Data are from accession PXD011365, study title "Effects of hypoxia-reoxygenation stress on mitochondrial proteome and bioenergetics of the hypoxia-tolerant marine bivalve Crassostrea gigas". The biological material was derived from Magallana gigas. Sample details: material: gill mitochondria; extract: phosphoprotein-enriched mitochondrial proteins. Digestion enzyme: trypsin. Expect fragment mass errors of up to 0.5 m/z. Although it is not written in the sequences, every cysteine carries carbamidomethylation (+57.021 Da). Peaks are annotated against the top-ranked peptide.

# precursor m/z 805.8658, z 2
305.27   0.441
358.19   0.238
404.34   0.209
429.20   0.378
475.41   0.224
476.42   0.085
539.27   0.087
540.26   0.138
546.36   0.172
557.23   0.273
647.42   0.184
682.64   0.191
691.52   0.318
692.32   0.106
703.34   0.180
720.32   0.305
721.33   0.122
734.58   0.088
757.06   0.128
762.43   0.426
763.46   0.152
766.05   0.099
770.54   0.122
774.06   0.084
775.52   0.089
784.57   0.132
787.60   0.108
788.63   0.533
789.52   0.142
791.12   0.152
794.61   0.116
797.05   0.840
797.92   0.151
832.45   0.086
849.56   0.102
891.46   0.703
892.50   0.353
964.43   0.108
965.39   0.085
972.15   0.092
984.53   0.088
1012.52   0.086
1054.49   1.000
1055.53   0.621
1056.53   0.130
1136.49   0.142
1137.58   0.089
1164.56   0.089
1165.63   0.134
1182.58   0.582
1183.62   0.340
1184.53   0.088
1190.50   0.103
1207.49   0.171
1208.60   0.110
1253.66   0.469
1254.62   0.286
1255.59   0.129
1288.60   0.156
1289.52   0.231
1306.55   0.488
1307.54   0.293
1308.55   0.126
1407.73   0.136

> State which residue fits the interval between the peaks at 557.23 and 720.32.
The gap equals 163.09 and corresponds to tyrosine (Y), which has a residue mass of 163.06.

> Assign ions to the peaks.
1054.49: y10
797.05: precursor-H2O 2+
891.46: y9
1055.53: y10 iso1
1182.58: y11
1306.55: b12
1253.66: y12
305.27: y3
762.43: y8
429.20: b4
892.50: y9 iso1
1183.62: y11 iso1
691.52: y13 2+
720.32: b6
1307.54: b12 iso1
1254.62: y12 iso1
557.23: b5
358.19: b3
1289.52: b12-NH3
475.41: y5
404.34: y4
647.42: y7
703.34: b6-NH3
546.36: y6
1207.49: b11
1288.60: b12-H2O
763.46: y8 iso1
1136.49: b10
540.26: b5-NH3
1407.73: b13
721.33: b6 iso1
1208.60: b11 iso1
964.43: b8
1190.50: b11-NH3
1164.56: y11-H2O
1137.58: b10 iso1
539.27: b5-H2O
476.42: y5 iso1
965.39: b8 iso1

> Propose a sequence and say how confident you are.
  NDQAQYEDTAAVTGK 0.99

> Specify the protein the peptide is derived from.
Neural/ectodermal development factor IMP-L2 (CGI_10012826, K1PWM6), residues 86 to 100 (not unique: other genes encoding it, 3).

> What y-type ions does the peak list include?
y3, y4, y5, y6, y7, y8, y9, y10, y11, y12 and y13.